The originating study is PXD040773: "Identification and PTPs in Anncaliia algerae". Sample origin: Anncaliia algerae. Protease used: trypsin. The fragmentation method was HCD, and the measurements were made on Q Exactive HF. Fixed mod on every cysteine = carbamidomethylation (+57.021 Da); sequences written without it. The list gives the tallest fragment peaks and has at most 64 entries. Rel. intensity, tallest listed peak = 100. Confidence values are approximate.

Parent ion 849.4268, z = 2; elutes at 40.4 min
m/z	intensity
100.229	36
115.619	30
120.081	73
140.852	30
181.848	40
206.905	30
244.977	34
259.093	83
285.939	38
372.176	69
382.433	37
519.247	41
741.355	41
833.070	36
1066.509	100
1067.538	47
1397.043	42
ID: EEIFIPLDIGYCTK (0.90)
Formula: C78H120N16O24S; Calculated mass: 1696.8382 Da; Bonds covered: 5 of 13; From protein: Calponin-homology (CH) domain-containing protein (H312_03170, A0A059EWM5); Protein positions: 422-435; Protein's organism: Anncaliia algerae; Order taken from the database: P6-D8, I9-K14
Peak assignments: 120.081 is imm F, 259.093 is b2, 372.176 is b3, 519.247 is b4, 741.355 is y6, 1066.509 is y9